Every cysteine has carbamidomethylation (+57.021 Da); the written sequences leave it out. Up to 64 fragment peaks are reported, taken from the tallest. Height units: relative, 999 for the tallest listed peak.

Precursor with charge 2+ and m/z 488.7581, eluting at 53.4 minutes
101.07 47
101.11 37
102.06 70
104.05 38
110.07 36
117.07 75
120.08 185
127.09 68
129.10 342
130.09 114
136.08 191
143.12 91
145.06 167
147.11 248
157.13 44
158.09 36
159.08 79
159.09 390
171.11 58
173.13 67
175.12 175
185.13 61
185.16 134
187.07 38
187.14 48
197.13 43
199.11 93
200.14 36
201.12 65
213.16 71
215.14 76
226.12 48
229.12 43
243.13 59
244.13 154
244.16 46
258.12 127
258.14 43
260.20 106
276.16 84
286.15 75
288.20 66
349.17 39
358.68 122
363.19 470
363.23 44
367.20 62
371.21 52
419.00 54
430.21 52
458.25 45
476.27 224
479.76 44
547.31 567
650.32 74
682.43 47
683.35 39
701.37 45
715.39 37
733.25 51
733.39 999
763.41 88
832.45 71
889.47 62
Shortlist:
1) SGVWAISEK (99%)
Modifications: none
Formula: C44H69N11O14
Error: -0.9 ppm
Backbone bonds with an ion: 8 of 8
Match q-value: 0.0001
Order not fixed by the main ion series: none
What each peak is:
101.07 47 ?
101.11 37 immonium K
102.06 70 immonium E
104.05 38 ?
110.07 36 ?
117.07 75 a2+
120.08 185 ?
127.09 68 ?
129.10 342 y1-H2O+
130.09 114 y1-NH3+
136.08 191 ?
143.12 91 ?
145.06 167 b2+
147.11 248 y1+
157.13 44 internal AI-CO
158.09 36 ?
159.08 79 ?
159.09 390 immonium W
171.11 58 ?
173.13 67 internal IS-CO
175.12 175 ?
185.13 61 internal AI
185.16 134 ?
187.07 38 ?
187.14 48 ?
197.13 43 ?
199.11 93 ?
200.14 36 ?
201.12 65 internal IS
213.16 71 ?
215.14 76 ?
226.12 48 b3-H2O+
229.12 43 ?
243.13 59 ?
244.13 154 b3+
244.16 46 ?
258.12 127 internal WA
258.14 43 y2-H2O+
260.20 106 ?
276.16 84 y2+
286.15 75 internal VW
288.20 66 ?
349.17 39 ?
358.68 122 y6-NH3++
363.19 470 y3+
363.23 44 ?
367.20 62 y6++
371.21 52 internal WAI
419.00 54 ?
430.21 52 b4+
458.25 45 ?
476.27 224 y4+
479.76 44 prec-H2O++
547.31 567 y5+
650.32 74 ?
682.43 47 ?
683.35 39 b7-H2O+
701.37 45 ?
715.39 37 ?
733.25 51 ?
733.39 999 y6+
763.41 88 ?
832.45 71 y7+
889.47 62 y8+

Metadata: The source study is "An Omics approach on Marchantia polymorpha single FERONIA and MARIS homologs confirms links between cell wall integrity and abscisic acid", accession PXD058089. The sample was sourced from Marchantia polymorpha. The sample: run type: fraction series; material: thallus with rhizoids; pooled conditions: Tak-1, Tak-2, Mpfer-1, Mpmri-1; extract: strong cation exchange fractionation; fraction: SCX fraction 7. Enzyme used for proteolysis: trypsin. The measurements used Q Exactive Plus as the mass spectrometer and HCD for fragmentation.